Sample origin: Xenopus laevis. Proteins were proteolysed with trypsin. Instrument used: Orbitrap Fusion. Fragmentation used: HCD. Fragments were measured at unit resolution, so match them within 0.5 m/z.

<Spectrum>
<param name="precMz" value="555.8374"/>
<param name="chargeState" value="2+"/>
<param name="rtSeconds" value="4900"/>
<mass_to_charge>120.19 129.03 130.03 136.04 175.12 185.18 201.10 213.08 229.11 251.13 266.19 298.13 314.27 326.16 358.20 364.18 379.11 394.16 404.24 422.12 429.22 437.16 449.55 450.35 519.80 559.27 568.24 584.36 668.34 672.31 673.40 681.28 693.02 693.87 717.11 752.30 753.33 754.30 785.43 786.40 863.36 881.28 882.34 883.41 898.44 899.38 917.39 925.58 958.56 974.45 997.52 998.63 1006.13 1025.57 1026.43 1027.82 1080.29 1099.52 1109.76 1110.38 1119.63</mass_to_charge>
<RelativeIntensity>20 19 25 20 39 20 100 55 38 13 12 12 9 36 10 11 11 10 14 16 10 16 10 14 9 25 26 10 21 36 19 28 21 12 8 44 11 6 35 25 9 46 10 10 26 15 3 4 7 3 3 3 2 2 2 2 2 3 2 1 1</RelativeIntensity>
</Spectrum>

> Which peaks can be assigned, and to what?
422.12	y3
559.27	y4
672.31	y5
785.43	y6
898.44	y7
997.52	y8
213.08	b2
326.16	b3
129.03	y1-H2O
130.03	y1-NH3
404.24	y3-H2O
185.18	a2
298.13	a3
120.19	imm(F)
673.40	y5 iso1
899.38	y7 iso1

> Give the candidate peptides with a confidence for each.
[Acetyl]-AVLLLHQFK, probability 99%

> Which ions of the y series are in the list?
y3, y4, y5, y6, y7 and y8.

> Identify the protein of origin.
Glycolipid transfer protein B (gltp-b, Q6NU44), residues 2 to 10.

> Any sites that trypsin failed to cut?
The peptide contains none.